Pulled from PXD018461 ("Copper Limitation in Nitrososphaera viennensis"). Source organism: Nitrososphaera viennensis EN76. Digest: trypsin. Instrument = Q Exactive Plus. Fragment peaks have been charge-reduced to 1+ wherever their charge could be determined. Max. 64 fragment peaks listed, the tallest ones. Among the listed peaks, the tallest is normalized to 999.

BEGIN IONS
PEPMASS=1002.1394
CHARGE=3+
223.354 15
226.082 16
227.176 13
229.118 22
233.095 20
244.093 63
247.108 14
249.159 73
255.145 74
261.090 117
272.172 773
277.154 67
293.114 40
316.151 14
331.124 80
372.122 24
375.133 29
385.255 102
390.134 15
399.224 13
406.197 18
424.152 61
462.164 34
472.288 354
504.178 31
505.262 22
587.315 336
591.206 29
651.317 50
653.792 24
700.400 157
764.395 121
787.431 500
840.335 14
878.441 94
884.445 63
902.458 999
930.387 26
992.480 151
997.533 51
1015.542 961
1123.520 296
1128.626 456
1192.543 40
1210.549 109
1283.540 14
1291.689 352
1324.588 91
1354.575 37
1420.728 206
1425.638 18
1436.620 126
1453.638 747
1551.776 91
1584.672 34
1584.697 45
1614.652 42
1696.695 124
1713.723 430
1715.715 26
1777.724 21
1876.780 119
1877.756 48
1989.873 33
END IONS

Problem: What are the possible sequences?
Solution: VAIDDHINNMSNEMEYLLDSIDSIPR
Assignment confidence: high

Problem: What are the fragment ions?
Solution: 226.082: internal NE-H2O, 227.176: internal LL, 229.118: internal ID, 233.095: internal EM-CO, 244.093: internal NE, 249.159: internal YL-CO, 255.145: y2-NH3, 261.090: internal EM, 272.172: y2, 277.154: internal YL, 293.114: internal EY, 316.151: internal LDS, 331.124: internal SNE, 372.122: internal EME-H2O, 375.133: internal NEM, 385.255: y3, 390.134: internal EME, 399.224: b4, 406.197: internal EYL, 424.152: internal MEY, 462.164: internal MSNE, 472.288: y4, 504.178: internal NEME, 505.262: internal YLLD, 587.315: y5, 653.792: b12-H2O++, 700.400: y6, 764.395: b7, 787.431: y7, 878.441: b8, 884.445: y8-H2O, 902.458: y8, 930.387: b16-NH3++, 992.480: b9, 997.533: y9-H2O, 1015.542: y9, 1123.520: b10, 1128.626: y10, 1192.543: b11-H2O, 1210.549: b11, 1291.689: y11, 1324.588: b12, 1420.728: y12, 1425.638: a13, 1436.620: b13-NH3, 1453.638: b13, 1551.776: y13, 1584.672: b14, 1696.695: b15-NH3, 1713.723: b15, 1876.780: b16, 1989.873: b17

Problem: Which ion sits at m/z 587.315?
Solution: It is y5 at m/z 587.315: the last 5 residues (DSIPR), charge 1+.

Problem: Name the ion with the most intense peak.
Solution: Peak m/z 902.458 -> y8: the last 8 residues (DSIDSIPR), charge 1+.

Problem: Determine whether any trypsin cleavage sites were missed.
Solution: None.